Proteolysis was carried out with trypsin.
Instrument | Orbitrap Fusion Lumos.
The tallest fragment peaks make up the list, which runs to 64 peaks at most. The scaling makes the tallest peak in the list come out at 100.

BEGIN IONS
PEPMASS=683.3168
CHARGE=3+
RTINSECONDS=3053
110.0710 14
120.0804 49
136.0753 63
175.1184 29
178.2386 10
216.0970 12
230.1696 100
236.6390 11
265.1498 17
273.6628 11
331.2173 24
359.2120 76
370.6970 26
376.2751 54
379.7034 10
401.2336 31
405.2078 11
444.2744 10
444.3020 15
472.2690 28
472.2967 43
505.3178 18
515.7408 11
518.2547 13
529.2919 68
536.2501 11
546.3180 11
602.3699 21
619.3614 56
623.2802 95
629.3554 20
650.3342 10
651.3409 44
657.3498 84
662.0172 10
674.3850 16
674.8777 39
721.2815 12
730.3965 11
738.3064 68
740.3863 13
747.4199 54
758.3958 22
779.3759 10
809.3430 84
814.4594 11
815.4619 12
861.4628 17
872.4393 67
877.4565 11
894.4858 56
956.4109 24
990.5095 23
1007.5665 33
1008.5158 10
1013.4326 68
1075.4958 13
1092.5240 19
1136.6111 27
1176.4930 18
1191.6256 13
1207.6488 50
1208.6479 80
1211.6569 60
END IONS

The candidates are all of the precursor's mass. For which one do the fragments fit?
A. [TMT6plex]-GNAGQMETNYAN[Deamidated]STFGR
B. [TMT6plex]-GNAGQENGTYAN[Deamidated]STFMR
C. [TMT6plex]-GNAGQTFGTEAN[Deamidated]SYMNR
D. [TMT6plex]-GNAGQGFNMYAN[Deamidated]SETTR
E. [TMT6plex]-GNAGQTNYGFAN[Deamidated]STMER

E - [TMT6plex]-GNAGQTNYGFAN[Deamidated]STMER. b and y ions matched to peaks: 6 for A, 5 for B, 6 for C, 5 for D and 15 for E.

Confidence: firm
Fragment annotation: [(175.1184, "y(1)+"), (536.2501, "y(4)+"), (623.2802, "y(5)+"), (738.3064, "y(6)+"), (809.3430, "y(7)+"), (956.4109, "y(8)+"), (1013.4326, "y(9)+"), (1176.4930, "y(10)+"), (401.2336, "b(2)+"), (472.2690, "b(3)+"), (529.2919, "b(4)+"), (657.3498, "b(5)+"), (758.3958, "b(6)+"), (872.4393, "b(7)+"), (1092.5240, "b(9)+"), (721.2815, "y(6)-NH3+"), (740.3863, "b(6)-H2O+"), (1075.4958, "b(9)-NH3+"), (444.2744, "a(3)+"), (629.3554, "a(5)+"), (216.0970, "internal TN"), (120.0804, "immonium F"), (136.0753, "immonium Y"), (230.1696, "tag ion")]